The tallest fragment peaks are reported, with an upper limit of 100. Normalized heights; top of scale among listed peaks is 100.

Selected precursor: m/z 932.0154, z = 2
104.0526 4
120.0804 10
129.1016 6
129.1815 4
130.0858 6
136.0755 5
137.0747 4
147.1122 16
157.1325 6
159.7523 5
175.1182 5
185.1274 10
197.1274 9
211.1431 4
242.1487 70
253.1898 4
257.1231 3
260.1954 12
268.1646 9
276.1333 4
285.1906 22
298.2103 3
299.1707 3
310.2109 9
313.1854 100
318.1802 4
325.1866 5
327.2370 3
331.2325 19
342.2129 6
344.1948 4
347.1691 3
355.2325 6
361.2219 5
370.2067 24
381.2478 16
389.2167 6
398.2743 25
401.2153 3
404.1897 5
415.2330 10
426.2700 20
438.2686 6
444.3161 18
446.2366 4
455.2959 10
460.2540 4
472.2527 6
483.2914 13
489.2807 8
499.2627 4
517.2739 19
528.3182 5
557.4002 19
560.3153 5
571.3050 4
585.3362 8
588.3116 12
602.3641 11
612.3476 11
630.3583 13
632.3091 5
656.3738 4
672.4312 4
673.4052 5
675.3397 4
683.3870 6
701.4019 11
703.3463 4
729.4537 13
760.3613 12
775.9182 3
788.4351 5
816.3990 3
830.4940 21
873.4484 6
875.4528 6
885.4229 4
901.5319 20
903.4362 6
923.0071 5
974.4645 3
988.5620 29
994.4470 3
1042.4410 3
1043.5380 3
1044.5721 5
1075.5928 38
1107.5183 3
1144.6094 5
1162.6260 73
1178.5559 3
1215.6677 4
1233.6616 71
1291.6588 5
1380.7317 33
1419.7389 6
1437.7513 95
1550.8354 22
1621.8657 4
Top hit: GALALGFASSSATGDILAIK
ID confidence: very strong
PTMs: none | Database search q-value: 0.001 | Organism: Marchantia polymorpha | Termini: one end was not made by the enzyme | Order not fixed by the main ion series: G1-L3
Ions assigned: 120.08 F immonium | 129.10 y1-H2O | 130.09 y1-NH3 | 147.11 y1 | 157.13 AL-CO internal | 185.13 AL internal | 242.15 b3 | 260.20 y2 | 276.13 GFA internal | 285.19 a4 | 298.21 LAL internal | 313.19 b4 | 318.18 LGF internal | 331.23 y3 | 355.23 LALG internal | 389.22 ALGF internal | 398.27 a5 | 426.27 b5 | 444.32 y4 | 455.30 a6 | 483.29 b6 | 557.40 y5 | 602.36 a7 | 612.35 b7-H2O | 630.36 b7 | 672.43 y6 | 673.41 a8 | 683.39 b8-H2O | 701.40 b8 | 729.45 y7 | 775.92 y16^2 | 830.49 y8 | 875.45 b10 | 901.53 y9 | 923.01 precursor-H2O^2 | 988.56 y10 | 1075.59 y11 | 1144.61 y12-H2O | 1162.63 y12 | 1233.66 y13 | 1380.73 y14 | 1437.75 y15 | 1550.84 y16 | 1621.87 y17

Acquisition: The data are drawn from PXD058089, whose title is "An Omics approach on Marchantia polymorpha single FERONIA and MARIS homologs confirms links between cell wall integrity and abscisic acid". The sample material stems from Marchantia polymorpha. Sample details: run type: fraction series; material: thallus with rhizoids; pooled conditions: Tak-1, Tak-2, Mpfer-1, Mpmri-1; extract: strong cation exchange fractionation; fraction: SCX fraction 8. enzyme=trypsin. The mass spectrometer used was Q Exactive Plus, with HCD as the fragmentation method.